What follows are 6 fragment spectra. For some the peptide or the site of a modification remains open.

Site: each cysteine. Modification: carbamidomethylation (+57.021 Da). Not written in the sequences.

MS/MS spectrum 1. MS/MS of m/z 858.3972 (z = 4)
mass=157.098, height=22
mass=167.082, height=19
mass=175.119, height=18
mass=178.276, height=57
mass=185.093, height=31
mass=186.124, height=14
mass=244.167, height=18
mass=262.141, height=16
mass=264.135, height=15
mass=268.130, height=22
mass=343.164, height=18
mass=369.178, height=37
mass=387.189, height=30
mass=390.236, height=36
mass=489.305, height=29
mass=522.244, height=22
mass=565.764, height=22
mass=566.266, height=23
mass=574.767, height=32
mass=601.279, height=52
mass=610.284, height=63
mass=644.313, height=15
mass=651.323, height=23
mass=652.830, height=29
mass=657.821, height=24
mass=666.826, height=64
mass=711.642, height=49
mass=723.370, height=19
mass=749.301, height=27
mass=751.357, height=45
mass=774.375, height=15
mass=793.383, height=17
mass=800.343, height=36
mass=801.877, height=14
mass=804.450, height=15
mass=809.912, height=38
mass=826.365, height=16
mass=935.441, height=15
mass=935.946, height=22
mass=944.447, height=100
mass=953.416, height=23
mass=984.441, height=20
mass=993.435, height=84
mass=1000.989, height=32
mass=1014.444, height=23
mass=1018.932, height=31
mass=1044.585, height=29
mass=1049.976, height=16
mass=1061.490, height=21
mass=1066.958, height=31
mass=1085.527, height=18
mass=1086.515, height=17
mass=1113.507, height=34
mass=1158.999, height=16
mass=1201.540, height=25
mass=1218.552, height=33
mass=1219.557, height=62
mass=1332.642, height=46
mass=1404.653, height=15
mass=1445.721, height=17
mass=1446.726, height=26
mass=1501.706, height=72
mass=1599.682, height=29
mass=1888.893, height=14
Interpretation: GKNKDSGSDTASAIIPSTTPSVDS[Phospho]DDESVVKDK (0.70); or GKNKDSGSDTASAIIPSTTPS[Phospho]VDSDDESVVKDK (0.20); or GKNKDSGSDTASAIIPSTTPSVDSDDES[Phospho]VVKDK (0.10)
Explained peaks, assuming the first: 262.141: y2+; 390.236: y3+; 489.305: y4+; 804.450: y7+; 1599.682: y14+; 800.343: y14++; 993.435: y18++; 1049.976: y19++; 186.124: b2+; 774.375: b8+; 1061.490: b11+; 574.767: b12++; 1219.557: b13+; 610.284: b13++; 1332.642: b14+; 666.826: b14++; 1445.721: b15+; 723.370: b15++; 1218.552: y11-H3PO4+; 1404.653: y13-H3PO4+; 1501.706: y14-H3PO4+; 751.357: y14-H3PO4++; 801.877: y15-H3PO4++; 944.447: y18-H3PO4++; 984.441: y18-H2O++; 1000.989: y19-H3PO4++; 522.244: b11-H2O++; 565.764: b12-H2O++; 657.821: b14-H2O++; 157.098: internal PS-CO; 167.082: internal PS-H2O; 185.093: internal PS; 387.189: internal PSTT; 566.266: b12-H2O++ isotope; 1446.726: b15+ isotope

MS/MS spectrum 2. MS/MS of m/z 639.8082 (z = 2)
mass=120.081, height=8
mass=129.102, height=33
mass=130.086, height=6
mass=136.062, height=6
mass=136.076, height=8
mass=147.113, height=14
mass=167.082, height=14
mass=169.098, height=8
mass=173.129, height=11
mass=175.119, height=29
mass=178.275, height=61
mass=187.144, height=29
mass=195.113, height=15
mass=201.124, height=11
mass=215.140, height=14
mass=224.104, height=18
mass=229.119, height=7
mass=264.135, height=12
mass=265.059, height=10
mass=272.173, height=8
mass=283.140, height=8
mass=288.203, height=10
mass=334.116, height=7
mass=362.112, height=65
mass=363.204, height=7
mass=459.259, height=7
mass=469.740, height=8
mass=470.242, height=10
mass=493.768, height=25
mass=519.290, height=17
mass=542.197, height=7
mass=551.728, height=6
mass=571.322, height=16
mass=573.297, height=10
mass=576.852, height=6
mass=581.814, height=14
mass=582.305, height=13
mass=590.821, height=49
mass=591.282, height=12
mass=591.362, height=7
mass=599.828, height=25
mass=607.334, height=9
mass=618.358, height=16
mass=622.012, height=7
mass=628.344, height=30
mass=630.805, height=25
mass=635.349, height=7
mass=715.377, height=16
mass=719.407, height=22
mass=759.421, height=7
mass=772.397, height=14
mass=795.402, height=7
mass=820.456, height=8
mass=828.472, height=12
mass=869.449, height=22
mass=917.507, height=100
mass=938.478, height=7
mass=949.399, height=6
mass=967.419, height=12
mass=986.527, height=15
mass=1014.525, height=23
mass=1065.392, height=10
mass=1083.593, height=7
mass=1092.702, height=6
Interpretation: no confident match

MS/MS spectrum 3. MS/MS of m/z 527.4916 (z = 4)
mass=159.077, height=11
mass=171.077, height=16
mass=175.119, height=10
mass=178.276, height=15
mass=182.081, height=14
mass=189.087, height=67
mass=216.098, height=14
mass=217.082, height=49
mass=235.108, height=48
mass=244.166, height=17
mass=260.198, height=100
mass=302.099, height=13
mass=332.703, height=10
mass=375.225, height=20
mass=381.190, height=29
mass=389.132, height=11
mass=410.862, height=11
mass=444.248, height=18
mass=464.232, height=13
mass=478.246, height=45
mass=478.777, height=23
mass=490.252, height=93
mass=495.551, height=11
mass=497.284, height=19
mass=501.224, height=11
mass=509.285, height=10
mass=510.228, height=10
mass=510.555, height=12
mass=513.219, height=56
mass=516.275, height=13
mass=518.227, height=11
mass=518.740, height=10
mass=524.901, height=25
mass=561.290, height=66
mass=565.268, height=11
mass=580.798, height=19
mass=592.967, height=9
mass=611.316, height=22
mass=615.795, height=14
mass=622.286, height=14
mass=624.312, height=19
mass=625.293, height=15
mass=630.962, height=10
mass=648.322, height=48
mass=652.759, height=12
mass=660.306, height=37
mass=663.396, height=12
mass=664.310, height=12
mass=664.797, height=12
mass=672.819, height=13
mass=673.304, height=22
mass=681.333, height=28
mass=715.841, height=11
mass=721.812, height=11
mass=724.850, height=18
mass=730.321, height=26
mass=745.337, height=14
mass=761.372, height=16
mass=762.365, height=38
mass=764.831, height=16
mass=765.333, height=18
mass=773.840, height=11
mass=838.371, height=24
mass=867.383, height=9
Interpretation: no reliable match

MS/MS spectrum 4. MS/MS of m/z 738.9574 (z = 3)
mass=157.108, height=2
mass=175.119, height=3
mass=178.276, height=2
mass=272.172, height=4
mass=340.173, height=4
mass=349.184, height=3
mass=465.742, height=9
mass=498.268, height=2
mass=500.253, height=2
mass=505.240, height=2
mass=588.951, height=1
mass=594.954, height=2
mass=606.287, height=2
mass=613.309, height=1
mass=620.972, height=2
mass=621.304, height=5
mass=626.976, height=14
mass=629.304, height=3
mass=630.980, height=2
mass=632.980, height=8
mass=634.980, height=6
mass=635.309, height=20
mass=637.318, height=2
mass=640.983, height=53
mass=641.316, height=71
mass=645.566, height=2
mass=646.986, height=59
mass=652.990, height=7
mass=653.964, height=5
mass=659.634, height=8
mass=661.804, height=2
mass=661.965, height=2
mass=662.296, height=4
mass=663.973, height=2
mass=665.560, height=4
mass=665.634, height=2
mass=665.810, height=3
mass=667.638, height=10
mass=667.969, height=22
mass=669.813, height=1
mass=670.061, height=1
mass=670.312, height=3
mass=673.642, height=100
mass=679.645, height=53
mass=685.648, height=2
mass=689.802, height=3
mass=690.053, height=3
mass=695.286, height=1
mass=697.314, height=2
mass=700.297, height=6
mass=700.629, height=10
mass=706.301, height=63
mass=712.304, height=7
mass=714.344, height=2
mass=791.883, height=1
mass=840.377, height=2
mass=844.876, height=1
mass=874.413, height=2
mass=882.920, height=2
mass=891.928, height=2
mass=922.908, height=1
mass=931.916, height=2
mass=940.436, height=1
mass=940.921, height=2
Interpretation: unassigned

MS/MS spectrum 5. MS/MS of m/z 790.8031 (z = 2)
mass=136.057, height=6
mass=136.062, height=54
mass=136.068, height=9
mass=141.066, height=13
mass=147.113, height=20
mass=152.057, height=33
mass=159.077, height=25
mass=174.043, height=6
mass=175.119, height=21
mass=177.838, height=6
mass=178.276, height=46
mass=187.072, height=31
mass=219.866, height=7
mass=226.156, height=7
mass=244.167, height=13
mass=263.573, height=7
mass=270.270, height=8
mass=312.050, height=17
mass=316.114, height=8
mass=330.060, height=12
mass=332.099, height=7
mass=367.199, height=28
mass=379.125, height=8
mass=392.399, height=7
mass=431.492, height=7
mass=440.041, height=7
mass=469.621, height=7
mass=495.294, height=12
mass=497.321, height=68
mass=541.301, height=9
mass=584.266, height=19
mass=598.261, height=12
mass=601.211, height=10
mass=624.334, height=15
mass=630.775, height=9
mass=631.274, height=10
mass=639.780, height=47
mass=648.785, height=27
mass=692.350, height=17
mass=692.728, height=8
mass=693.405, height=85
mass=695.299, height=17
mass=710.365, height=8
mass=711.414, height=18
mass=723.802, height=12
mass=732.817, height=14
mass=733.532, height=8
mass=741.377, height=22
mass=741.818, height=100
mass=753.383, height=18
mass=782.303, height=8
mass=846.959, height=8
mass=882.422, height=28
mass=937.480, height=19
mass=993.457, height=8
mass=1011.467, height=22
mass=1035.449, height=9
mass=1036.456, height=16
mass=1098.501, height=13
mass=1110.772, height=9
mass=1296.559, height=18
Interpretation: GEES[Phospho]SEEEEKGYK (0.90); or GEESS[Phospho]EEEEKGYK (0.10)
Monoisotopic mass: 1579.5927 Da; Residues whose order the peaks leave open: G1-E2, G11-Y12
Explained peaks, assuming the first: 147.113: y1+; 367.199: y3+; 495.294: y4+; 624.334: y5+; 753.383: y6+; 882.422: y7+; 1011.467: y8+; 1098.501: y9+; 187.072: b2+; 316.114: b3+; 993.457: y8-H2O+; 584.266: y10-H3PO4++; 1296.559: y11-H3PO4+; 648.785: y11-H3PO4++; 601.211: b6-H3PO4+; 159.077: a2+; 741.818: parent-H3PO4++

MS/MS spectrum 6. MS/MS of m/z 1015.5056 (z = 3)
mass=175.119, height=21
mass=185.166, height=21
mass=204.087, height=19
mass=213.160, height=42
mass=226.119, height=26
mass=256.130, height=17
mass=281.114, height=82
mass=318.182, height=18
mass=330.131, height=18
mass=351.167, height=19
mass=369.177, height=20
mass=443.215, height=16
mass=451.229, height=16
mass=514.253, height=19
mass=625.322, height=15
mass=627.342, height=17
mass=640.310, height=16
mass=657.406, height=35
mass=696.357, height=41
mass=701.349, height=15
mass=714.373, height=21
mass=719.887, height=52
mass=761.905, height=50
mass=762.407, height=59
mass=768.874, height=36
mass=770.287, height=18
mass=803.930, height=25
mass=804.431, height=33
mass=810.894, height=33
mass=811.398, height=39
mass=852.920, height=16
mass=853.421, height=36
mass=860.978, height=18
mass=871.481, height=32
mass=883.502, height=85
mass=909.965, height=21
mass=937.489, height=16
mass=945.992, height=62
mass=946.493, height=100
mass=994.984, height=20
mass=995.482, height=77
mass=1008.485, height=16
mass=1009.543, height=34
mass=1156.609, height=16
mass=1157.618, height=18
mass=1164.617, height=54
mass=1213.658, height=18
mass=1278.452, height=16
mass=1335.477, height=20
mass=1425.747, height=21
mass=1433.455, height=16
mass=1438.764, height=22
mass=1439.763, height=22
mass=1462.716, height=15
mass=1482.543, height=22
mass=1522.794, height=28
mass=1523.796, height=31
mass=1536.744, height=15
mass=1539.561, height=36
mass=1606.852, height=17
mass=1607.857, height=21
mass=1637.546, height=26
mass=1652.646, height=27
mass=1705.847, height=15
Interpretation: unidentified

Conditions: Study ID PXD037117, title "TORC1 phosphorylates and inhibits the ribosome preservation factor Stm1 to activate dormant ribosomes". The study's record names Saccharomyces cerevisiae and Homo sapiens. The study asks how TORC1 controls dormant ribosomes held by the preservation factor Stm1 under rapamycin or nitrogen starvation, and whether TORC1 phosphorylates Stm1 on re-feeding; the mammalian ortholog SERBP1 is also studied. The mass spectrometer was Orbitrap Fusion Lumos.